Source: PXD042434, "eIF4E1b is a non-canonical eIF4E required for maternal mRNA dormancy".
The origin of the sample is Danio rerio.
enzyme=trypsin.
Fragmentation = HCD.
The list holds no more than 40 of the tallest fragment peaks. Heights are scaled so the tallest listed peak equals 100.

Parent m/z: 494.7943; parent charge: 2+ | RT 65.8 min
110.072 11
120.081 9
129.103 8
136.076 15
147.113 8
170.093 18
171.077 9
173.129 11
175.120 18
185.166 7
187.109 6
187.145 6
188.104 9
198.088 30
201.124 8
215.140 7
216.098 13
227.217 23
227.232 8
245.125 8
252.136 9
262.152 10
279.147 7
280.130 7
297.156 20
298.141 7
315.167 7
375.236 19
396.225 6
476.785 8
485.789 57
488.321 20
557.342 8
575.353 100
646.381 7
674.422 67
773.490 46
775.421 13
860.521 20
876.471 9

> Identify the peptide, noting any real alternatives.
QSVVSLLSR (99%)

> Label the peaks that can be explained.
- y1, 175.120
- y2, 262.152
- y3, 375.236
- y4, 488.321
- y5, 575.353
- y6, 674.422
- y7, 773.490
- y8, 860.521
- b2, 216.098
- b3, 315.167
- y2-17, 245.125
- y5-18, 557.342
- b2-18, 198.088
- b3-18, 297.156
- b3-17, 298.141
- b4-18, 396.225
- a2, 188.104
- p-18(2+), 485.789
- internal-SL-28, 173.129
- internal-SV, 187.109
- internal-SL, 201.124

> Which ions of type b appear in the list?
b2 and b3.

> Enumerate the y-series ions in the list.
y1, y2, y3, y4, y5, y6, y7 and y8.

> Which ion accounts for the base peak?
At m/z 575.353 the ion is y5, which denotes the last 5 residues (SLLSR), charge 1+.